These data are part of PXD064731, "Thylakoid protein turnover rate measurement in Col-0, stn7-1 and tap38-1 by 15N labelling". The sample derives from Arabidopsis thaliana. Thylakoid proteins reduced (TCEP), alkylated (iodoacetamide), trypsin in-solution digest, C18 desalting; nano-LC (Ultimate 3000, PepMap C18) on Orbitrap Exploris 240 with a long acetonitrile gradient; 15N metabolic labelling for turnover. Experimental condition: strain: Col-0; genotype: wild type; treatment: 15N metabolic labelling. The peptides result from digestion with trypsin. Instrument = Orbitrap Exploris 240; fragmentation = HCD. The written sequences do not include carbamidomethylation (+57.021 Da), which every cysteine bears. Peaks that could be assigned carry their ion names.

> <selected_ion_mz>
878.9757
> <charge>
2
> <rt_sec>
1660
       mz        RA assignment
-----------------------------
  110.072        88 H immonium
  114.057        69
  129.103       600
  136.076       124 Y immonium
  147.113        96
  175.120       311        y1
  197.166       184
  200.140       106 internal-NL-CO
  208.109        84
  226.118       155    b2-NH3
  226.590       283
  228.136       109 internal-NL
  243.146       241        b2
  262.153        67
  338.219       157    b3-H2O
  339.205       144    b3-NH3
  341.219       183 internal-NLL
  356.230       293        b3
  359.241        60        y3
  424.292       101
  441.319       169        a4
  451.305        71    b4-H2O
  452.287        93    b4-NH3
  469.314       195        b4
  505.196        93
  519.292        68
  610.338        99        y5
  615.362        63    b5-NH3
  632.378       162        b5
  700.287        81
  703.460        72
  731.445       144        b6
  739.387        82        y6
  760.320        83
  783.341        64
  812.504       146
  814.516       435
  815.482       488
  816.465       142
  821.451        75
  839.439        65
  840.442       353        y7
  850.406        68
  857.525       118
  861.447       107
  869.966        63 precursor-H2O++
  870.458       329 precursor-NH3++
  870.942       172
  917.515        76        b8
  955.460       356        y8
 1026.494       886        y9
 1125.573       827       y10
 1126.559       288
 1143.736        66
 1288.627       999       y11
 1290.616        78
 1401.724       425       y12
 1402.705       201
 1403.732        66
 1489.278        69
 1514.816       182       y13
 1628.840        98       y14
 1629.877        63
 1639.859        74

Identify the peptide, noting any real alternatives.
KNLLYVADTENHALR
Match confidence: 99%
Competing matches: none close

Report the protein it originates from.
Protein SUPPRESSOR OF QUENCHING 1, chloroplastic (SOQ1, Q8VZ10), residues 634 to 648 (other genes whose proteins hold it: 4).